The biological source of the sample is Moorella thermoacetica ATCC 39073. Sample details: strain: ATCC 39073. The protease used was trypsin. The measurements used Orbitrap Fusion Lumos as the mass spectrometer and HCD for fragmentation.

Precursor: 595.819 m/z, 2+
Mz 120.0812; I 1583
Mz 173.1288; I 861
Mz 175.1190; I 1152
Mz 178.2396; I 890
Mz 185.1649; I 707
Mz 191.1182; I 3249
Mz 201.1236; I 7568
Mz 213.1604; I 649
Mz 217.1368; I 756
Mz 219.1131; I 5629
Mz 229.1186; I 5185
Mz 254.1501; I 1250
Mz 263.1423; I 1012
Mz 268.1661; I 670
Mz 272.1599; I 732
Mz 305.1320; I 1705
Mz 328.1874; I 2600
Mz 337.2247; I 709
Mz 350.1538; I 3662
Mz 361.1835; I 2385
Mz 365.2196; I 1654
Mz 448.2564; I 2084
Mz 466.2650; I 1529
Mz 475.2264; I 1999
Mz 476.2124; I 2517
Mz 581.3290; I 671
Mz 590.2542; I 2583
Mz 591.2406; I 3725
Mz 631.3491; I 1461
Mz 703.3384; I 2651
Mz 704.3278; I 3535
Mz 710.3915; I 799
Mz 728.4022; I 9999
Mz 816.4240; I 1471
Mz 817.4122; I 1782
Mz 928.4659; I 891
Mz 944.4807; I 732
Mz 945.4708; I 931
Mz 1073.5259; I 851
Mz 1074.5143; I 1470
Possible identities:
1) AFMLPPGLTML	confident, 99%
Calculated monoisotopic mass: 1189.6239 Da
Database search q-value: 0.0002
Identified fragments:
263.1423 y2+
631.3491 y6+
728.4022 y7+
219.1131 b2+
350.1538 b3+
710.3915 y7-H2O+
191.1182 a2+
254.1501 internal-GLT-H2O
268.1661 internal-PGL
272.1599 internal-GLT
365.2196 internal-LPPG
466.2650 internal-PPGLT
120.0812 imm F